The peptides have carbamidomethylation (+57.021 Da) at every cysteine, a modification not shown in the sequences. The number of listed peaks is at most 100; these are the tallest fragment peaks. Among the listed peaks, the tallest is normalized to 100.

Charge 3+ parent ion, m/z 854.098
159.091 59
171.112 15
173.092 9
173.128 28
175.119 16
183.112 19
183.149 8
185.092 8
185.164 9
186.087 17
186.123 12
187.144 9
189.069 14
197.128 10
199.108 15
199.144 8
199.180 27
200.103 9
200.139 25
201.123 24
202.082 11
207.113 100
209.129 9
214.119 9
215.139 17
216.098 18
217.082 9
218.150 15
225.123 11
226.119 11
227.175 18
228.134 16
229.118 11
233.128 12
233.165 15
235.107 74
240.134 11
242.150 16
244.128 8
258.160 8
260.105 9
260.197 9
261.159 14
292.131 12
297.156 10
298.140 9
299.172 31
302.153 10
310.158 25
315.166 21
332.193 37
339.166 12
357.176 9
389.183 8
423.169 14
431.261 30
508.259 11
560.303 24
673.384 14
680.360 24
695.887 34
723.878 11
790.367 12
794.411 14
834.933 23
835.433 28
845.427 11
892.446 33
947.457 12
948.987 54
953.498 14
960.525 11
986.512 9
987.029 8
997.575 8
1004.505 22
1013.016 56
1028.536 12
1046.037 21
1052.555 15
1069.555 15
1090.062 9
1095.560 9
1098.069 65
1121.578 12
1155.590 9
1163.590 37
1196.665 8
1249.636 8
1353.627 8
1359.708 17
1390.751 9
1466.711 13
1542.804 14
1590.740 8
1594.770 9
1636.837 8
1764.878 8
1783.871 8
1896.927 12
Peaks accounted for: 218.150 = y(2)+, 332.193 = y(3)+, 431.261 = y(4)+, 560.303 = y(5)+, 673.384 = y(6)+, 1121.578 = y(10)+, 695.887 = y(12)++, 834.933 = y(14)++, 1783.871 = y(15)+, 892.446 = y(15)++, 948.987 = y(16)++, 1013.016 = y(17)++, 1069.555 = y(18)++, 1098.069 = y(19)++, 1163.590 = y(20)++, 235.107 = b(2)+, 423.169 = b(4)+, 200.139 = y(2)-H2O+, 201.123 = y(2)-NH3+, 315.166 = y(3)-NH3+, 1004.505 = y(17)-NH3++, 207.113 = a(2)+, 171.112 = GL internal, 186.087 = NA internal, 186.123 = VN-CO internal, 189.069 = MG internal, 199.180 = IL-CO internal, 214.119 = VN internal, 227.175 = IL internal, 229.118 = ID internal, 242.150 = LQ internal, 299.172 = GLQ internal, 302.153 = MGL internal, 357.176 = QID internal, 835.433 = y(14)++ M+1
Candidates, best first:
- AYMGLQIDYDLRGDYILEVNAK [99%]
PTMs: none
Chemical formula: C115H178N28O36S
Cleavages seen: 14 of 21
Observed mass: 2559.272 Da
Residues the ladder does not order: A1-Y2, Y9-D10, L11-R12, G13-I16, A21-K22

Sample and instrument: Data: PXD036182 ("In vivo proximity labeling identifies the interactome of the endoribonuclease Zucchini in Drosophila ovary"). In terms of species, the sample is from Drosophila melanogaster. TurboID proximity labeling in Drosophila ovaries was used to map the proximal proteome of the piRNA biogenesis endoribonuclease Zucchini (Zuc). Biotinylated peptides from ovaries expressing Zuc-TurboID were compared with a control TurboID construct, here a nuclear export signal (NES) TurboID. Conditions of this sample: material: ovary; genotype: transgenic Zucchini-TurboID; treatment: bait: Zucchini-TurboID; extract: streptavidin-enriched biotinylated peptides. Proteins were subjected to digestion with trypsin. MS2 spectra: HCD, acquired on Orbitrap Eclipse.